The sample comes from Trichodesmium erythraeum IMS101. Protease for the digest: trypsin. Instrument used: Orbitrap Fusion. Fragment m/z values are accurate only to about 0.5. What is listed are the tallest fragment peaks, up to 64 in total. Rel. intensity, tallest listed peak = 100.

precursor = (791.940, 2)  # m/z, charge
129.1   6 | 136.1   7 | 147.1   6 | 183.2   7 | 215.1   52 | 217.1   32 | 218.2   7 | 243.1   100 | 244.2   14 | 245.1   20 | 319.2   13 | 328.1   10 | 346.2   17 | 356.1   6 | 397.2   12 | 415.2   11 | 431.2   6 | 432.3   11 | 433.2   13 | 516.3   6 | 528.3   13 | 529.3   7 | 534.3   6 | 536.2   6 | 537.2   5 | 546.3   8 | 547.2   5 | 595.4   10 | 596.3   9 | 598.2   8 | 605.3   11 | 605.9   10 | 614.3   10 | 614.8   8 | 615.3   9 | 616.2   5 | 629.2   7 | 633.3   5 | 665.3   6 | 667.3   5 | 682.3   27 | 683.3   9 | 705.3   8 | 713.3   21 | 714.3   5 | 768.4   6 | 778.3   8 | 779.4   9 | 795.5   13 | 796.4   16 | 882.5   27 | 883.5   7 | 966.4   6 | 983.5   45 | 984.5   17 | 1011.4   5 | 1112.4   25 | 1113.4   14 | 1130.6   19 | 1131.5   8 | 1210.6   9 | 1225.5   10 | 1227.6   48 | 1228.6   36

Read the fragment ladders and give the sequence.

From precursor m/z 791.940 and charge 2+, the neutral mass comes to 1581.865 Da.

Beginning at water plus a proton (19.018), read the y ions from the C-terminus:
y1 147.1: +128.1 = K/Q
y2 218.2: +71.1 = A
y3 319.2: +101.0 = T
y4 432.3: +113.1 = L/I
y5 595.4: +163.1 = Y
y6 682.3: +86.9 = S
y7 795.5: +113.2 = L/I
y8 882.5: +87.0 = S
y9 983.5: +101.0 = T
y10 1130.6: +147.1 = F
y11 1227.6: +97.0 = P
Remainder from the last y ion to MH+: 355.3 = a gap, not read here

b-ion series, N-terminus onward, starting at 1.007 (a proton):
b2 243.1: +242.1 = a gap consistent with E + L/I, or K/Q + N
b3 356.1: +113.0 = L/I

So far the sequence reads <242.1>LPFTSLSYLTA(K/Q), with masses in place of the unread parts. I and L are not distinguished.

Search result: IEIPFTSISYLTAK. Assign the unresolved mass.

Gap 242.1 -> IE (242.127)
Whole peptide: calculated 1581.865 Da, measured 1581.865.

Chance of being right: 99%
Fragment matches:
m/z 129.1: y1-H2O
m/z 136.1: Imm-Y
m/z 147.1: y1
m/z 215.1: a2
m/z 218.2: y2
m/z 243.1: b2
m/z 319.2: y3
m/z 328.1: a3
m/z 356.1: b3
m/z 415.2: y4-NH3
m/z 432.3: y4
m/z 595.4: y5
m/z 605.3: y11-H2O^2+
m/z 614.3: y11^2+
m/z 665.3: y6-NH3
m/z 682.3: y6
m/z 778.3: y7-NH3
m/z 795.5: y7
m/z 882.5: y8
m/z 983.5: y9
m/z 984.5: y9 iso1
m/z 1130.6: y10
m/z 1131.5: y10 iso1
m/z 1210.6: y11-NH3
m/z 1227.6: y11
m/z 1228.6: y11 iso1